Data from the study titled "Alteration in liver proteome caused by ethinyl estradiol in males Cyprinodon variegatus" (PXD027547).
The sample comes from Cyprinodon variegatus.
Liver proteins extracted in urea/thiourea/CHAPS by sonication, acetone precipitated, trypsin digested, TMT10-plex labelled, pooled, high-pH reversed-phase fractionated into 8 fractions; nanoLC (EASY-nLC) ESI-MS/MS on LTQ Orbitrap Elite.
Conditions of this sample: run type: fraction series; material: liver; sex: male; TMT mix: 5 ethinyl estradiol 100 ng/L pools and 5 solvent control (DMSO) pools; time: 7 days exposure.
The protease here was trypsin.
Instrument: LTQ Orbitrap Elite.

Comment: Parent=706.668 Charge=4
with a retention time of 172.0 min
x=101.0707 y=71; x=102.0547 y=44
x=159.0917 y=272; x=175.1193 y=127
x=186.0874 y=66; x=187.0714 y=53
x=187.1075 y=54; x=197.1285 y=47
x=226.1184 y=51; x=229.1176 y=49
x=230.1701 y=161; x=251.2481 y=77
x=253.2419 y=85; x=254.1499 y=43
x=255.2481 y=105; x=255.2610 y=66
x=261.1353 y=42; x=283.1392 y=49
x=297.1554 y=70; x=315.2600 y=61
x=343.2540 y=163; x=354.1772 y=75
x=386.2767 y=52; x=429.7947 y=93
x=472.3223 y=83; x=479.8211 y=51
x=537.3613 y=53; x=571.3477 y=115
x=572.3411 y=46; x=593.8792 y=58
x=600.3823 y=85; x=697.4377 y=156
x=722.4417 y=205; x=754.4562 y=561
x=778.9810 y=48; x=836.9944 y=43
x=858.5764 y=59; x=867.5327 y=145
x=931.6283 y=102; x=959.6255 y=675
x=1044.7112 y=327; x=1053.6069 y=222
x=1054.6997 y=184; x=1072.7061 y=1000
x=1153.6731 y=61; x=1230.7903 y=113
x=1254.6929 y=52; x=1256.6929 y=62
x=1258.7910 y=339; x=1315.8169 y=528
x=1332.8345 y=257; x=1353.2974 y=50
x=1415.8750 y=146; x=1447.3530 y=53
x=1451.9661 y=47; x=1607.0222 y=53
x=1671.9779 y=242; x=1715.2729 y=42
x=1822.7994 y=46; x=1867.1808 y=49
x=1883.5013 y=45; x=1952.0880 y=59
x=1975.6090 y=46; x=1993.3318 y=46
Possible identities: {"(+229.16)-K(+229.16)AISTLWGQIDVGEIGPQALIR": "99%"}
PTMs: a TMT 6/10/11-plex tag on the N-terminus and a TMT 6/10/11-plex tag on K1
Chemical formula: C123[13C]8H217N31[15N]2O35
Calculated mass: 2822.6424 Da
Explained intensity: 74%
Cleavages seen: 16 of 21
Protein: Hemoglobin subunit epsilon 1 (A0A3Q2GKV3)
Location: 10-31
Organism: Cyprinodon variegatus
Precursor neutral mass: 2822.643 Da
Annotated peaks:
mz,ion
175.1193,y1
472.3223,y4
600.3823,y5
697.4377,y6
754.4562,y7
867.5327,y8
1053.6069,y10
386.2767,b3^2
858.5764,b4
429.7947,b4^2
959.6255,b5
1072.7061,b6
1258.7910,b7
1315.8169,b8
722.4417,b9^2
778.9810,b10^2
1671.9779,b11
1054.6997,b6-H2O
931.6283,a5
1044.7112,a6
1230.7903,a7
186.0874,int. GQ
187.0714,int. GE
226.1184,int. PQ
229.1176,int. ID
283.1392,int. GPQ
297.1554,int. PQA
354.1772,int. GPQA
101.0707,Q immonium
102.0547,E immonium
159.0917,W immonium
230.1701,tag ion